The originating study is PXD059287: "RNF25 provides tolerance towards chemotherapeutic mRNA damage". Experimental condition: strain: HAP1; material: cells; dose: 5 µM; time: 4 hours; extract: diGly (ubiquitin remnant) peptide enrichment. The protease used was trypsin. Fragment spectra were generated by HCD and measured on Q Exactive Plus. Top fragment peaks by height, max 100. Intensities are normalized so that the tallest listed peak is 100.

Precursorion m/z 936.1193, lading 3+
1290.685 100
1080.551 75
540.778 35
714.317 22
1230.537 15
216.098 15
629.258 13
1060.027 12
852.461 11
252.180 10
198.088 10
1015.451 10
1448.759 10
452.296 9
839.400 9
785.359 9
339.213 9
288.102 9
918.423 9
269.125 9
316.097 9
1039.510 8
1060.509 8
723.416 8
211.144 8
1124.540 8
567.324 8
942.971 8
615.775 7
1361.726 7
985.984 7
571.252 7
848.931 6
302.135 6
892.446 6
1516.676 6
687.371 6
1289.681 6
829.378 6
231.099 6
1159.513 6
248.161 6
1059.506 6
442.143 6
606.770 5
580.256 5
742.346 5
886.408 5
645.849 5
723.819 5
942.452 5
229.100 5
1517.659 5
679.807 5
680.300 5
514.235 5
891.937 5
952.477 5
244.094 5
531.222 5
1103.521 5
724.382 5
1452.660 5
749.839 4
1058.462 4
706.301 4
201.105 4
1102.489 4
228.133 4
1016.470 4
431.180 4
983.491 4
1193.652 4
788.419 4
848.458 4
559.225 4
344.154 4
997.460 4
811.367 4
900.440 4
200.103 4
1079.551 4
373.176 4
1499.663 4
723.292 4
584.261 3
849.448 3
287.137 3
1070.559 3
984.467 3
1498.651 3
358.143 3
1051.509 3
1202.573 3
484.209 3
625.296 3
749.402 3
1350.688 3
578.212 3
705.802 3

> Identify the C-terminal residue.
K, that is, lysine.

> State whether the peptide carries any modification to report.
Yes, the following: oxidation on M5, a heavy SILAC label on K6 and a heavy SILAC label on K27.

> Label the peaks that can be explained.
252.18 -> y(2) | 339.21 -> y(3) | 452.30 -> y(4) | 567.32 -> y(5) | 723.42 -> y(7) | 852.46 -> y(8) | 983.49 -> y(9) | 1080.55 -> y(10) | 540.78 -> y(10)++ | 1290.69 -> y(12) | 645.85 -> y(12)++ | 1361.73 -> y(13) | 1448.76 -> y(14) | 302.14 -> b(3) | 431.18 -> b(4) | 578.21 -> b(5) | 714.32 -> b(6) | 785.36 -> b(7) | 886.41 -> b(8) | 1015.45 -> b(9) | 1102.49 -> b(10) | 1159.51 -> b(11) | 580.26 -> b(11)++ | 1230.54 -> b(12) | 615.78 -> b(12)++ | 679.81 -> b(13)++ | 1516.68 -> b(15) | 952.48 -> y(19)-NH3++ | 571.25 -> b(11)-H2O++ | 606.77 -> b(12)-H2O++ | 1498.65 -> b(15)-H2O | 1499.66 -> b(15)-NH3 | 749.84 -> b(15)-H2O++ | 198.09 -> QS-H2O internal | 200.10 -> AQ internal | 201.11 -> PM-CO internal | 211.14 -> PL internal | 216.10 -> QS internal | 229.10 -> PM internal | 231.10 -> TE internal | 269.13 -> AQS-H2O internal | 287.14 -> AQS internal | 344.15 -> SGAQ internal | 358.14 -> PME internal | 514.24 -> PMEGV internal | 629.26 -> PMEGVD internal

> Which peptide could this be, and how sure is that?
TAEEM(ox)K(+8)ATESGAQSAPLPMEGVDISPK(+8), secure